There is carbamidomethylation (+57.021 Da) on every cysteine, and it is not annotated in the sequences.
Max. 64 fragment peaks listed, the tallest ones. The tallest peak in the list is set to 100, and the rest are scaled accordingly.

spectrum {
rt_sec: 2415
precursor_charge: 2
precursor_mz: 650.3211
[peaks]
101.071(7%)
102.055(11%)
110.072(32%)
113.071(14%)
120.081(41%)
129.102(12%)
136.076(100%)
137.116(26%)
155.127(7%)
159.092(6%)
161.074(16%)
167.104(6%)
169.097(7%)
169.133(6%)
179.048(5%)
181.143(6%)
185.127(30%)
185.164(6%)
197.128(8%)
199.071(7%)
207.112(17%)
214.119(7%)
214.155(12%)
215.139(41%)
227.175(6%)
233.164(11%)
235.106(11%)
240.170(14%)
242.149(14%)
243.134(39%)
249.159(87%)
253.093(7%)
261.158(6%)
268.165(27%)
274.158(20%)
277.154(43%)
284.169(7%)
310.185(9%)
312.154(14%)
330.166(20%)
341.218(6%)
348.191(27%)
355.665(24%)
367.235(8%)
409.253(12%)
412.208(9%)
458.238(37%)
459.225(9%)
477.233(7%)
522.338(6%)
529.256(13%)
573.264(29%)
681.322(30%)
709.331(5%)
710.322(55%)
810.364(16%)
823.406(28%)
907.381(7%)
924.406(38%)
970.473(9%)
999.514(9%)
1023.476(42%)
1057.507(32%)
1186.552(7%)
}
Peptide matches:
  LESFLHDSWR[Label:13C(6)15N(4)], probability 0.99
Mods: a heavy SILAC label on R10 | Calculated mass: 1298.6283 Da | Backbone bonds with an ion: 8 of 9 | Source protein: Ribosomal protein uL30-like (RPL7L1, Q6DKI1) | Residues: 61-70 | Residues whose order the peaks leave open: S8-W9
Peak annotations:
102.055 E immonium
110.072 H immonium
120.081 F immonium
159.092 W immonium
185.127 y1
215.139 a2
243.134 b2
312.154 b3-H2O
330.166 b3
348.191 int SFL
355.665 y5++
412.208 y6++
458.238 y3
459.225 b4-H2O
477.233 b4
529.256 y8++
573.264 y4
710.322 y5
823.406 y6
970.473 y7
1057.507 y8
1186.552 y9

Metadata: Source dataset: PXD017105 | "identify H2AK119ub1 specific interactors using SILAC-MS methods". Species of origin: Homo sapiens. The study seeks nuclear proteins that bind specifically to nucleosomes carrying H2A lysine 119 monoubiquitination. Immobilised unmodified H2A or H2AK119ub1 mononucleosomes were incubated with SILAC light or heavy 293T nuclear extracts, and the pull-downs were combined and analysed in forward and label-swapped reverse experiments, each in duplicate. Proteolysis was carried out with trypsin. Instrument: Q Exactive (fragmentation by HCD).